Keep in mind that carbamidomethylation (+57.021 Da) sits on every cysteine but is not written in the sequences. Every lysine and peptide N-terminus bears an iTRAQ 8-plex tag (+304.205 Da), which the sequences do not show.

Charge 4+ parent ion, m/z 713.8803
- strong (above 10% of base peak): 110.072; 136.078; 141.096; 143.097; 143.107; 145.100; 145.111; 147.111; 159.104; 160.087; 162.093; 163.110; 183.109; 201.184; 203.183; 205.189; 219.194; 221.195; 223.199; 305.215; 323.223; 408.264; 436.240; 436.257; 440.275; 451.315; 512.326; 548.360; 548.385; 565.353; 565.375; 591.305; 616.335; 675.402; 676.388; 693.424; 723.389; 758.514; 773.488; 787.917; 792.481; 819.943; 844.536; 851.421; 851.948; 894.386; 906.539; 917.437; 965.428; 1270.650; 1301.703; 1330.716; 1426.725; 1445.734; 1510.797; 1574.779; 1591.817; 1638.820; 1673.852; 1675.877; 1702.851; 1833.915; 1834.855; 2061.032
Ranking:
1. MSM(ox)KEVDEQMLNVQNK (90%)
2. M(ox)SMKEVDEQMLNVQNK (5%)
Modified residues: oxidation on M3 | Theoretical neutral mass: 2851.5010 Da | Precursor error: -3.1 ppm | Share of listed intensity explained: 39% | Cleavages seen: 12 of 15 | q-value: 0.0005 | Neutral mass: 2851.492 Da
Annotation for the leading candidate: 305.215: intact tag, 408.264: a1, 436.257: b1, 451.315: y1, 565.353: y2, 616.335: b5 2+, 676.388: y3-NH3, 693.424: y3, 723.389: b7 2+, 787.917: b8 2+, 792.481: y4, 851.948: b9 2+, 906.539: y5, 917.437: b10 2+, 1330.716: b6, 1445.734: b7, 1510.797: b8-CH4SO, 1574.779: b8, 1702.851: b9, 1833.915: b10, 2061.032: b12

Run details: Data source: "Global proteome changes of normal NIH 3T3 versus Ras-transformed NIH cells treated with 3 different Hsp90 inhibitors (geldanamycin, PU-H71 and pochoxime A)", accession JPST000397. Species sampled: Mus musculus. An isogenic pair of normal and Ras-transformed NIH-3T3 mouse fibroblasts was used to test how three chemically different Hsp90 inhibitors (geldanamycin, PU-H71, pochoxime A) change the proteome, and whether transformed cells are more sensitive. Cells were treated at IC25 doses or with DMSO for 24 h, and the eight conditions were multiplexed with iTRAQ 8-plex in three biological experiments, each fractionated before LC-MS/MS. Experimental condition: material: cultured fibroblast cells; time: 24 h treatment; medium: DMEM with 10% fetal bovine serum; mixed in run: normal NIH-3T3 and Ras-transformed NIH-3T3 cells treated with vehicle (DMSO), geldanamycin, PU-H71 or pochoxime A. Protease: trypsin. Instrument: TripleTOF 5600.